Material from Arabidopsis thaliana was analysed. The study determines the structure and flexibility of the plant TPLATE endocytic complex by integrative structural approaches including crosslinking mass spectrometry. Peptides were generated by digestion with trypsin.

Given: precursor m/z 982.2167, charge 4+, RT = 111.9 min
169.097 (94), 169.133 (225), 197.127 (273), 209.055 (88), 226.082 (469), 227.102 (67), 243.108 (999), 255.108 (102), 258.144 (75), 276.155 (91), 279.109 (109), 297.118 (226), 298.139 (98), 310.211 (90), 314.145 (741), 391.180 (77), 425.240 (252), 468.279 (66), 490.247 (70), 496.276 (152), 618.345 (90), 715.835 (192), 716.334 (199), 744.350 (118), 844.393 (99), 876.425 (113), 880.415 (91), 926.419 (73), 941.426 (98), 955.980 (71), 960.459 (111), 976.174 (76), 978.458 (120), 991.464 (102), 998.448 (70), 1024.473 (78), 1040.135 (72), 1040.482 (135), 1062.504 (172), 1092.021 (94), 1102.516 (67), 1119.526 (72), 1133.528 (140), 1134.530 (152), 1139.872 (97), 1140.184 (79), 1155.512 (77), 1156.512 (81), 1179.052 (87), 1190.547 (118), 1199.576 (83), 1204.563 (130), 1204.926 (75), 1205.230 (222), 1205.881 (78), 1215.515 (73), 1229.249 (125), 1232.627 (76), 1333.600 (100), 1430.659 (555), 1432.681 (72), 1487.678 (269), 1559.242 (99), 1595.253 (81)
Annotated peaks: 276.155: y2, 391.180: y3, 490.247: y4, 618.345: y5, 876.425: y7, 991.464: y8, 1062.504: y9, 1133.528: y10, 1204.563: y11, 1333.600: y12, 1430.659: y13, 715.835: y13²⁺, 1559.242: y29²⁺, 243.108: b2, 314.145: b3, 1432.681: b13, 258.144: y2-H2O, 226.082: b2-NH3, 297.118: b3-NH3, 960.459: b18-NH3²⁺, 169.097: internal AP, 169.133: internal PV-CO, 197.127: internal PV, 227.102: internal PE, 298.139: internal PEA, 310.211: internal PVL, 425.240: internal PVLD, 496.276: internal PVLDA, 716.334: y13²⁺+i, 1134.530: y10+i
Suggested sequence: NQAPVLDAPFANH[Carbamidomethyl]LGNGYSASSNLPEAAADEEKVDEK [25%]; or other [75%]